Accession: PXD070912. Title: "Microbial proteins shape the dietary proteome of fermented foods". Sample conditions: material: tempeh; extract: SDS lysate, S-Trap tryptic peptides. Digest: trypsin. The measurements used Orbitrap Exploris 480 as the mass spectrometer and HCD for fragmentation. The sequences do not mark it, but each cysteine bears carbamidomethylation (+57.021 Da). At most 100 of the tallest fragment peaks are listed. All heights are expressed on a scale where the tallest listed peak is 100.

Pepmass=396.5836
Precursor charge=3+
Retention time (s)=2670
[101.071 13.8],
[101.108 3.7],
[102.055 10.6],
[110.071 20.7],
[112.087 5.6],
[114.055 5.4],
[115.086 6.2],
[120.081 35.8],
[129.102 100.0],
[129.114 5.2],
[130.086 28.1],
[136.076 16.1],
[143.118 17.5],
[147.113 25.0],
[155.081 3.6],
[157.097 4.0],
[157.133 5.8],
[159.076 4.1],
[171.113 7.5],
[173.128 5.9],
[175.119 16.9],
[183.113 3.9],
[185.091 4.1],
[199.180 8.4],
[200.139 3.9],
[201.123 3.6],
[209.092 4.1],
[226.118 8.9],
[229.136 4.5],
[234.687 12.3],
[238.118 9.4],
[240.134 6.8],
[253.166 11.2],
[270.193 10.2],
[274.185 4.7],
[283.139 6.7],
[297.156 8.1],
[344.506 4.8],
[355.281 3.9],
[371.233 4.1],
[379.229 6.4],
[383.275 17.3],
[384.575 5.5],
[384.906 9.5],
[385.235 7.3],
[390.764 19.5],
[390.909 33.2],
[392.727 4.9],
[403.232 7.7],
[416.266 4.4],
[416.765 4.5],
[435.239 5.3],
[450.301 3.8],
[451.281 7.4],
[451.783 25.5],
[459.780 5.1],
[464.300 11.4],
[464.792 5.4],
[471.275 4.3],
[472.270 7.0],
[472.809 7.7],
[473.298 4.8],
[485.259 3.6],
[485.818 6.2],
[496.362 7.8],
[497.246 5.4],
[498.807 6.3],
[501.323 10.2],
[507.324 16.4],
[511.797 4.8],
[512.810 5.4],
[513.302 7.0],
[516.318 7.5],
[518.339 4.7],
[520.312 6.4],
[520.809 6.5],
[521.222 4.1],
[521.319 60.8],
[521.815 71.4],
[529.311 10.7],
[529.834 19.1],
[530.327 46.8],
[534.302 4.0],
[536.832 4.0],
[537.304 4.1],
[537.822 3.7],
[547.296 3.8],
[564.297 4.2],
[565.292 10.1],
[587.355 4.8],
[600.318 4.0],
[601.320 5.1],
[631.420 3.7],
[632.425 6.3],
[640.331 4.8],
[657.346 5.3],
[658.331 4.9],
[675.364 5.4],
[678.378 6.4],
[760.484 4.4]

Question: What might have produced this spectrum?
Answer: {"IRLLQRFNK": "confident, 99%"}

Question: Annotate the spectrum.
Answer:
| m/z | ion |
|---|---|
| 101.071 | imm. Q |
| 101.108 | imm. K |
| 112.087 | imm. R-NH3 |
| 120.081 | imm. F |
| 129.102 | y1-H2O |
| 129.114 | imm. R |
| 130.086 | y1-NH3 |
| 147.113 | y1 |
| 253.166 | b2-NH3 |
| 270.193 | b2 |
| 355.281 | a3 |
| 383.275 | b3 |
| 390.764 | b6²⁺ |
| 390.909 | prec-NH3³⁺ |
| 403.232 | y6²⁺ |
| 459.780 | y7²⁺ |
| 464.300 | b7²⁺ |
| 496.362 | b4 |
| 512.810 | b8-NH3²⁺ |
| 521.319 | b8²⁺ |
| 521.815 | b8²⁺ isotope |
| 529.311 | y8-NH3²⁺ |
| 537.822 | y8²⁺ |
| 547.296 | y4-NH3 |
| 675.364 | y5-NH3 |

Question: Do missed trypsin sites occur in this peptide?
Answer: 2, C-terminal to R2 and R6.